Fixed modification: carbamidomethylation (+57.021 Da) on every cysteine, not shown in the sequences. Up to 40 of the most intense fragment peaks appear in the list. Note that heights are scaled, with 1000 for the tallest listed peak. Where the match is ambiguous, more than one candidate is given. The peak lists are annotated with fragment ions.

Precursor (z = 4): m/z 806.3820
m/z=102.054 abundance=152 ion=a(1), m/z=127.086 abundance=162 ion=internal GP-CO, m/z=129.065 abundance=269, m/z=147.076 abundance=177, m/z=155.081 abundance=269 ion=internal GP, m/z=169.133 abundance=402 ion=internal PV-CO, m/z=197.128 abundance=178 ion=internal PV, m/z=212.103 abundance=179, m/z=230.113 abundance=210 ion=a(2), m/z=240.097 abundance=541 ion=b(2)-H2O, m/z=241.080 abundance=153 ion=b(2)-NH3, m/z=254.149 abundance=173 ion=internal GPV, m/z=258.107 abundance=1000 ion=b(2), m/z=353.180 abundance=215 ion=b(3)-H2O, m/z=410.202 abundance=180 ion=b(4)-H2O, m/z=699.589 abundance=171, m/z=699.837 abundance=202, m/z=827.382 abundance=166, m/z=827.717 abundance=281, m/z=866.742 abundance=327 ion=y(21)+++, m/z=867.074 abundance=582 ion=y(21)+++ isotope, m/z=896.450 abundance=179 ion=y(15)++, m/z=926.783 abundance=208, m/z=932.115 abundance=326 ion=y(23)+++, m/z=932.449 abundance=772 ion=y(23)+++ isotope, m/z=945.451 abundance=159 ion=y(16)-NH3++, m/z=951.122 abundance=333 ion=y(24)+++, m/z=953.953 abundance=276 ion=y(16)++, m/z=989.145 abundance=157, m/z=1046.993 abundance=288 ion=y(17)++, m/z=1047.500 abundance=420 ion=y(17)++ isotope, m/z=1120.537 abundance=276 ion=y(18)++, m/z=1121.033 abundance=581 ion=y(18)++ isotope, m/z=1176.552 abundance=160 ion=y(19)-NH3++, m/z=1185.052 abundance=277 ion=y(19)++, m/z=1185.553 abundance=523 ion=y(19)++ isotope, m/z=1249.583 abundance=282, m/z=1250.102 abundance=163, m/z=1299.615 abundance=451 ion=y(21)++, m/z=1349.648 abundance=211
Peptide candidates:
#1 EQLGPVTQEFWDNLEKETEGLRQEMSK at M+1 (confidence 0.45)
#2 EQLGPVTQ[Deamidated]EFWDNLEKETEGLRQEMSK (confidence 0.40)
From protein: Apolipoprotein A-I (APOA1, P02647)
Residues: 86-112

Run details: The sample comes from Homo sapiens. Proteins were subjected to digestion with trypsin. Dissociation method: HCD.